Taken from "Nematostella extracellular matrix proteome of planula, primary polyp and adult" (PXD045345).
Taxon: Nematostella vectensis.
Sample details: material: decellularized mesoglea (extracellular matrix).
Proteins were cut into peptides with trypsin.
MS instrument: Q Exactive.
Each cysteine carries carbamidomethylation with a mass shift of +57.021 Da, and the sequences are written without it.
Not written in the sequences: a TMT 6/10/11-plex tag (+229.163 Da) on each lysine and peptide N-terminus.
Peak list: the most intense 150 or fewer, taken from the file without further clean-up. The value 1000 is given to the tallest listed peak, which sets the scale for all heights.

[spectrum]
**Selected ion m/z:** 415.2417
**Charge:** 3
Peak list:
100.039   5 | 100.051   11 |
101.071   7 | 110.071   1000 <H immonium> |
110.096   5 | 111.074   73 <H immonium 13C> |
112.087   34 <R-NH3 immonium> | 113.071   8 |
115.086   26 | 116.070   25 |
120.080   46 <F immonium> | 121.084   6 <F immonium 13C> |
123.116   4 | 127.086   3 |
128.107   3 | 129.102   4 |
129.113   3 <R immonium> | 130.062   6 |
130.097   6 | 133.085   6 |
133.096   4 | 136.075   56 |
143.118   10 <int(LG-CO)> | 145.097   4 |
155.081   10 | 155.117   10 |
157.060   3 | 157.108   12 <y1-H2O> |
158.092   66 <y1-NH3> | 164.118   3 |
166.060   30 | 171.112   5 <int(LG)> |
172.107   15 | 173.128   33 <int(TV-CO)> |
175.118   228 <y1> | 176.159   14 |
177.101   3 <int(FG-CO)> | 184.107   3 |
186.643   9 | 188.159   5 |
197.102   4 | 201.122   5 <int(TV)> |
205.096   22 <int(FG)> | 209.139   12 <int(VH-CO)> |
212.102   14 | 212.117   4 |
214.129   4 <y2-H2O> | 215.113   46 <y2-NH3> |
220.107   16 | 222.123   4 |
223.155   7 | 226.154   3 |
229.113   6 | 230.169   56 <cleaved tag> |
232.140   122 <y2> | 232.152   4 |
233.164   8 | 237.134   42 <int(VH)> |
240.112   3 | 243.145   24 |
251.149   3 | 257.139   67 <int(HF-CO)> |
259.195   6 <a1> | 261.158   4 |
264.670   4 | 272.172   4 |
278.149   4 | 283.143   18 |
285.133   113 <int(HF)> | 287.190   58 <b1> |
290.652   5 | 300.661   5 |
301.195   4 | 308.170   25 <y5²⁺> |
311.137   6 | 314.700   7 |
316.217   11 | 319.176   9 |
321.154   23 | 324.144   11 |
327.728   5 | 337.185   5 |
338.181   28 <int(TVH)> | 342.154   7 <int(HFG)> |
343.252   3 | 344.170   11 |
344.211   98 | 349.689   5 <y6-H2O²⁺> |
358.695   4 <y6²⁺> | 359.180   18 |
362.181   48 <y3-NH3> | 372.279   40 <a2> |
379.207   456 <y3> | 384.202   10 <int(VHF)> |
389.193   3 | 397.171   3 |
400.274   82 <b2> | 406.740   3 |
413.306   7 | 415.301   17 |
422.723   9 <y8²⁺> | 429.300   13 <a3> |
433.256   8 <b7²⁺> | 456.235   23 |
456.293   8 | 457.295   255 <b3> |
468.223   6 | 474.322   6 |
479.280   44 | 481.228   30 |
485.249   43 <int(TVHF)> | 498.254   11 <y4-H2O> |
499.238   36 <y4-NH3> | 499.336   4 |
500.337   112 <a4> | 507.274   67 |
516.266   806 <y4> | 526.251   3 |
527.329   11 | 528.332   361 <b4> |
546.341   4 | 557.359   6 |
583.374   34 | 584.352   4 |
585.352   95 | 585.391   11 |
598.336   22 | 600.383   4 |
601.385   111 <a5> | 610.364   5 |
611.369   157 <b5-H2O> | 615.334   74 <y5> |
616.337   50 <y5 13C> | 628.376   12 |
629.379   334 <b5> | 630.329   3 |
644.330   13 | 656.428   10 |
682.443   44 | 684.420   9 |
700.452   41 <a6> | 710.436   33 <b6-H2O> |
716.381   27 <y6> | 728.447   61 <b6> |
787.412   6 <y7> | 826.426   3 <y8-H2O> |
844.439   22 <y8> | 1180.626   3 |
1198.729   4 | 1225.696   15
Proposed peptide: GLGATVHFGR
Reliability: 0.99
Theoretical neutral mass: 1242.7036 Da
Precursor error: -0.3 ppm
Intensity explained: 82%
Bond coverage: 9 of 9
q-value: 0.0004
From protein: Gephyrin (NEMVEDRAFT_v1g171664, A7SKS5)
Order not shown by the fragments: none